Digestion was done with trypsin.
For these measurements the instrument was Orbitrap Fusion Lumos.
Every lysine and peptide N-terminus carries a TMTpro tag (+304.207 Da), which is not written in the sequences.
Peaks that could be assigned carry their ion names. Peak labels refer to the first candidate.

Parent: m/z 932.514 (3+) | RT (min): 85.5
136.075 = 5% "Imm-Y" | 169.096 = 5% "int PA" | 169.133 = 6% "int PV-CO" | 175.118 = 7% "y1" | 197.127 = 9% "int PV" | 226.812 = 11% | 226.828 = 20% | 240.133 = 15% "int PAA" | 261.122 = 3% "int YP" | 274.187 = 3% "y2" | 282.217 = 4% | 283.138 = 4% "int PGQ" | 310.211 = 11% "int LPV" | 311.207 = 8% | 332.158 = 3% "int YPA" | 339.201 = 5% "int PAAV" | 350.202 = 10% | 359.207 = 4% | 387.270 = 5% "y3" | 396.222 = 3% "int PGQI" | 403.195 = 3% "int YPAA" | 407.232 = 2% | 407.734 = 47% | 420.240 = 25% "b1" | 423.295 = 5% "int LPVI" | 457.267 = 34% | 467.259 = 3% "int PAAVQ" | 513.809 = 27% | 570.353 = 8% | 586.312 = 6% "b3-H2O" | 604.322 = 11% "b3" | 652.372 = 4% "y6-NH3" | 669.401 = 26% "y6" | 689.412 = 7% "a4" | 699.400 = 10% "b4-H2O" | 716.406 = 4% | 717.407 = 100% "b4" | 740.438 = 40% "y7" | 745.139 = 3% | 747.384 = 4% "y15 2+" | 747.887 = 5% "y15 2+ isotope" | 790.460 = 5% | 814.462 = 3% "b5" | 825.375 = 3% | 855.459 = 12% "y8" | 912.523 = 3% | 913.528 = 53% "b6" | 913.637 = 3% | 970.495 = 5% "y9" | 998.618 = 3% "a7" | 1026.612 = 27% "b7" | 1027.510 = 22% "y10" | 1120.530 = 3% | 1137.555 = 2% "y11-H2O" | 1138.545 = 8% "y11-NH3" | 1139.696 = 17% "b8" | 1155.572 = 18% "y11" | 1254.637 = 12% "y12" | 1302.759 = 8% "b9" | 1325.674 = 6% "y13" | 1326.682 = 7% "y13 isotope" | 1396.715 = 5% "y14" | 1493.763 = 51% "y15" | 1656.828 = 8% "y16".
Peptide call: DPSLPVIIYPAAVQGDDAPGQIVR (99%)
Modified residues: only the fixed ones
Chemical formula: C120[13C]7H204N30[15N]2O38
Theoretical neutral mass: 2794.5190 Da
Bonds covered: 20 of 23
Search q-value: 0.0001
Observed mass: 2794.520 Da
Order taken from the database: P2-S3, P19-Q21